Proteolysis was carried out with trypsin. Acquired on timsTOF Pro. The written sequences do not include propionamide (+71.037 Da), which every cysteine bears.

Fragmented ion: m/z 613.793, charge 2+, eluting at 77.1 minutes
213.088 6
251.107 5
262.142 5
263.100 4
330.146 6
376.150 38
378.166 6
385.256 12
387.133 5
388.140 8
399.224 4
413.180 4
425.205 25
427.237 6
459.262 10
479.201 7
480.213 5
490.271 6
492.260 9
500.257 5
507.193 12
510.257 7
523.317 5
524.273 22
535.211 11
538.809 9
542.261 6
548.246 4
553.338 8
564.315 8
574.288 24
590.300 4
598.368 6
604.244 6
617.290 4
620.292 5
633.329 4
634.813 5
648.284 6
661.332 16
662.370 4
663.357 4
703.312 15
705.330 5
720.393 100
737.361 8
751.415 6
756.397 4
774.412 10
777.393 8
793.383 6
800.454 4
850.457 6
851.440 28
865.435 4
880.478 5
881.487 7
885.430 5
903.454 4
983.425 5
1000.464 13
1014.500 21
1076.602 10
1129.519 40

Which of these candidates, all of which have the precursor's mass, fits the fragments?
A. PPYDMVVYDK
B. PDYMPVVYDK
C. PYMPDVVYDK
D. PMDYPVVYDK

Candidate B. For the b and y ions, the match counts are 6 for A, 12 for B, 6 for C and 8 for D.

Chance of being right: 0.99
Ions assigned:
213.088  b2
262.142  y2
376.150  b3
378.166  int(VYD)
425.205  y3
427.237  int(MPVV)
459.262  int(PVVY)
479.201  a4
507.193  b4
524.273  y4
574.288  int(PVVYD)
604.244  b5
703.312  b6
720.393  y6
851.440  y7
1014.500  y8
1129.519  y9